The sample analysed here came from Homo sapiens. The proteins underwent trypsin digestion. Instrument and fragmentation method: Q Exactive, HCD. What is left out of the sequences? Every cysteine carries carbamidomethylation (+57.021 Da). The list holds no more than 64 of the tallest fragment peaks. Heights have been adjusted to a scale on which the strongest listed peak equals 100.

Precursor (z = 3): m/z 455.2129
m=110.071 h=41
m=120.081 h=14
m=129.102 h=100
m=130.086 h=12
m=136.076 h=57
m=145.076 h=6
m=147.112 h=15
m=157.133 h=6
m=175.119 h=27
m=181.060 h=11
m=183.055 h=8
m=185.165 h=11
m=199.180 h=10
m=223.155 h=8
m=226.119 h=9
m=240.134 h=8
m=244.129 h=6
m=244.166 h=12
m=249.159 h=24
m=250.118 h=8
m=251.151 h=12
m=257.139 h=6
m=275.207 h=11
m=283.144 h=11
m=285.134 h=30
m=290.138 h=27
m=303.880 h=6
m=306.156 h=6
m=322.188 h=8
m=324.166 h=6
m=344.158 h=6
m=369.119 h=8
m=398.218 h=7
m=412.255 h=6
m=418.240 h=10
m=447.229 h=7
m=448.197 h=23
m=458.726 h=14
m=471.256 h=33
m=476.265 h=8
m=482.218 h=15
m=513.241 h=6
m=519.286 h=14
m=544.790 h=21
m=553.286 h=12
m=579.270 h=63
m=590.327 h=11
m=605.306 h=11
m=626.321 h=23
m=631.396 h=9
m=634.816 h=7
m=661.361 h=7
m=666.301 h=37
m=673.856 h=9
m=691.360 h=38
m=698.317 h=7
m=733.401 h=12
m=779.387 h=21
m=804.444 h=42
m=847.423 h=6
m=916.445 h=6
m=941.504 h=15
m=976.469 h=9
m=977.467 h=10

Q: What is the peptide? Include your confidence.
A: NM[+15.9949]SVHLSPCFR
Conf.: almost certain
Also possible: none found

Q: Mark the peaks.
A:
579.27: y4
110.07: immonium H
666.30: y5
175.12: y1
290.14: y4^2
779.39: y6
482.22: y3
458.73: y7^2
120.08: immonium F
322.19: y2
324.17: internal-SVH
306.16: internal-SVH-H2O
916.45: y7

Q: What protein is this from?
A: Small ribosomal subunit protein uS17 (RPS11, P62280), residues 108 to 118.

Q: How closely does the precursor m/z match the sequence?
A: Against the calculated m/z of 455.2130, the error is -0.3 ppm.

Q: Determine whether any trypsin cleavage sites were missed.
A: No missed sites.

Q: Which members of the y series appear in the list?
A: y1, y2, y3, y4, y5, y6 and y7.